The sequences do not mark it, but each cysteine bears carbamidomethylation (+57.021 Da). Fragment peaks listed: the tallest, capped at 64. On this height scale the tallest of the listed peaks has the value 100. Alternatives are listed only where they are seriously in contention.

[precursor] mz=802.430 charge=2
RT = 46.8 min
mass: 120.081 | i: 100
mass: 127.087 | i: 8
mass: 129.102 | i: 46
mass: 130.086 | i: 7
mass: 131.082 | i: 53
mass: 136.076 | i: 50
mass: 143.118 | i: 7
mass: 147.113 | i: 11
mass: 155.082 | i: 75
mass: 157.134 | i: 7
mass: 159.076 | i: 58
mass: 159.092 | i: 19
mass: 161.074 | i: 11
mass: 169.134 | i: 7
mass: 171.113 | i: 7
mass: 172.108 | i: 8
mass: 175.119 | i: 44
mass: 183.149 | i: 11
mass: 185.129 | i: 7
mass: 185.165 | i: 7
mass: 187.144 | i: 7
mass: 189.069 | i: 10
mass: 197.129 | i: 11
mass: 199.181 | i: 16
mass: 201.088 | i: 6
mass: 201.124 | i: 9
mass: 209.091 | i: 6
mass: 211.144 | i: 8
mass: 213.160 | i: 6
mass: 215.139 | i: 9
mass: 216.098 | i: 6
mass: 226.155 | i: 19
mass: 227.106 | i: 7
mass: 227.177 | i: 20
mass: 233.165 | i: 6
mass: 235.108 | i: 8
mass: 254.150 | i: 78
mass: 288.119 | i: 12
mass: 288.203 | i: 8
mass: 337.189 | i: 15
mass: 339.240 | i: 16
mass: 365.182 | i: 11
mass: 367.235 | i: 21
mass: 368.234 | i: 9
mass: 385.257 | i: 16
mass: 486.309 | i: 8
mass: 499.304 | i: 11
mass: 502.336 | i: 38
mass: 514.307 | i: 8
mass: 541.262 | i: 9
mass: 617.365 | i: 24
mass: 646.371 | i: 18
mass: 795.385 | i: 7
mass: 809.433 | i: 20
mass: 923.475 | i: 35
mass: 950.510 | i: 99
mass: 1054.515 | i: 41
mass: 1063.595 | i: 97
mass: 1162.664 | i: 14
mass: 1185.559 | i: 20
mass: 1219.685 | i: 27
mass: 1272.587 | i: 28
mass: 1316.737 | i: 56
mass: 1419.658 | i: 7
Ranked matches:
* SAEPGVLFWDTIIR (toss-up, 50%)
* SAEPGVLFWDTILR (toss-up, 50%)
The sequence fits with Ile and with Leu.
Interpreted peaks (first sequence):
120.081: F immonium
950.510: y(7)
1063.595: y(8)
254.150: int PGV
155.082: int PG
159.076: b(2)
1316.737: y(11)
131.082: a(2)
175.119: y(1)
502.336: y(4)
1219.685: y(10)
617.365: y(5)
367.235: int PGVL
227.177: int II
1185.559: b(11)-18
159.092: W immonium
199.181: int II-28
1162.664: y(9)
288.119: b(3)
197.129: int TI-18
215.139: int TI
541.262: b(6)
127.087: int PG-28
514.307: int PGVLF
288.203: y(2)
185.165: int VL-28
187.144: int TI-28
213.160: int VL
201.088: int AE

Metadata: The proteins had been digested by trypsin. Precursors were fragmented using HCD; instrument: Q Exactive HF.